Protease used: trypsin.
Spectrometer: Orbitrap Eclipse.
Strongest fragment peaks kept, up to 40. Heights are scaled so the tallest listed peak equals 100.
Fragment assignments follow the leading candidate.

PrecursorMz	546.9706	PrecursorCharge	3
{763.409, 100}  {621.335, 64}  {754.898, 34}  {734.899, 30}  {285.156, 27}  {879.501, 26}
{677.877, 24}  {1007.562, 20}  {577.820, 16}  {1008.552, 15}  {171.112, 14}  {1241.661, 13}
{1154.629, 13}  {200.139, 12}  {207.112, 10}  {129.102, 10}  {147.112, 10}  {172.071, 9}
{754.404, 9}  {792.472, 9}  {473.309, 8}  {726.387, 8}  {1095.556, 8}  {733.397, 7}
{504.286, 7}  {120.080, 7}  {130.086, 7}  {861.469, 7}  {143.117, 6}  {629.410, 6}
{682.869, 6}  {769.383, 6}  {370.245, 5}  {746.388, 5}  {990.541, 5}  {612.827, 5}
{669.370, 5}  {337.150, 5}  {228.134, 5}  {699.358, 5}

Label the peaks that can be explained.
y1+ 147.112, y4+ 473.309, y5+ 629.410, y6+ 792.472, y7+ 879.501, y8+ 1007.562, y8++ 504.286, y9+ 1154.629, y9++ 577.820, y10+ 1241.661, y10++ 621.335, y11++ 677.877, y12++ 734.899, y13++ 763.409, b2+ 171.112, b3+ 285.156, y1-H2O+ 129.102, y1-NH3+ 130.086, y8-NH3+ 990.541, y10-NH3++ 612.827, y11-NH3++ 669.370, y12-NH3++ 726.387, y13-H2O++ 754.404, y13-NH3++ 754.898, a2+ 143.117, int(GN) 172.071, int(NL-CO) 200.139, int(NL) 228.134, F immonium 120.080

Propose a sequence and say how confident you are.
IGNLSFQSYRPTKK [firm]